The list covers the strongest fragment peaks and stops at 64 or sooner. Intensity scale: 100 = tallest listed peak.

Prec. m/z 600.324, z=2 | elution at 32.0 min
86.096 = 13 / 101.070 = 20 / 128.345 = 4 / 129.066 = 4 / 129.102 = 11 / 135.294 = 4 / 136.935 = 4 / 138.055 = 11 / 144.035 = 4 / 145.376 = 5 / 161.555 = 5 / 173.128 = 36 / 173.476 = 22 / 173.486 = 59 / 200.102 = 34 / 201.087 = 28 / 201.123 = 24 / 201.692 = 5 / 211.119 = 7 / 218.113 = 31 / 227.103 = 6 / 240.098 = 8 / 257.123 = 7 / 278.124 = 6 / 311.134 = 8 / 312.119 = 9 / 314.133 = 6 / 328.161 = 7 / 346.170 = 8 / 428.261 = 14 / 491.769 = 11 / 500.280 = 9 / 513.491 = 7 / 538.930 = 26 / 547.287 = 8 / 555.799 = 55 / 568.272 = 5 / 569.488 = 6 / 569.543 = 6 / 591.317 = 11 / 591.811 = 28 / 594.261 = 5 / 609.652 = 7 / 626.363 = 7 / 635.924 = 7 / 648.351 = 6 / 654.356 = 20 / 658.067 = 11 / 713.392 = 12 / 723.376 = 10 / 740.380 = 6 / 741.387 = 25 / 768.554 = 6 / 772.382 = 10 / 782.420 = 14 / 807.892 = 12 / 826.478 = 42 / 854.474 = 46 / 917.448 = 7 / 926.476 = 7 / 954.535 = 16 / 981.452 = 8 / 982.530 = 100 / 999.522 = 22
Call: TVARPESLQQA 0.99
Mods: none
Calculated mass: 1198.6306 Da
Share of listed intensity explained: 66%
Bond coverage: 7 of 10
Precursor neutral mass: 1198.633 Da
Peaks accounted for:
86.096 = 13 [immonium L/I] / 101.070 = 20 [immonium Q] / 128.345 = 4 [none] / 129.066 = 4 [none] / 129.102 = 11 [none] / 135.294 = 4 [none] / 136.935 = 4 [none] / 138.055 = 11 [none] / 144.035 = 4 [none] / 145.376 = 5 [none] / 161.555 = 5 [none] / 173.128 = 36 [a2] / 173.476 = 22 [none] / 173.486 = 59 [none] / 200.102 = 34 [y2-H2O] / 201.087 = 28 [y2-NH3] / 201.123 = 24 [b2] / 201.692 = 5 [none] / 211.119 = 7 [none] / 218.113 = 31 [y2] / 227.103 = 6 [internal-PE] / 240.098 = 8 [none] / 257.123 = 7 [internal-QQ] / 278.124 = 6 [none] / 311.134 = 8 [none] / 312.119 = 9 [none] / 314.133 = 6 [internal-PES] / 328.161 = 7 [y3-H2O] / 346.170 = 8 [y3] / 428.261 = 14 [b4] / 491.769 = 11 [b9++] / 500.280 = 9 [none] / 513.491 = 7 [none] / 538.930 = 26 [none] / 547.287 = 8 [b10-NH3++] / 555.799 = 55 [b10++] / 568.272 = 5 [none] / 569.488 = 6 [none] / 569.543 = 6 [none] / 591.317 = 11 [parent-H2O++] / 591.811 = 28 [parent-NH3++] / 594.261 = 5 [none] / 609.652 = 7 [none] / 626.363 = 7 [a6] / 635.924 = 7 [none] / 648.351 = 6 [none] / 654.356 = 20 [b6] / 658.067 = 11 [none] / 713.392 = 12 [a7] / 723.376 = 10 [b7-H2O] / 740.380 = 6 [none] / 741.387 = 25 [b7] / 768.554 = 6 [none] / 772.382 = 10 [y7] / 782.420 = 14 [none] / 807.892 = 12 [none] / 826.478 = 42 [a8] / 854.474 = 46 [b8] / 917.448 = 7 [none] / 926.476 = 7 [none] / 954.535 = 16 [a9] / 981.452 = 8 [none] / 982.530 = 100 [b9] / 999.522 = 22 [y9]

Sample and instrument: Organism(s): Homo sapiens. Sample details: run type: fraction series; strain: SK-N-MC expressing HLA-A*02:01; material: cells; health: Ewing sarcoma; treatment: interferon gamma; dose: 100 IU/mL; time: 24 h; extract: HLA class I peptides (bb7.2 immunoprecipitation); fraction: 10. The analysis was done without digesting the sample with a protease. How were the spectra acquired? On Orbitrap Fusion, using HCD.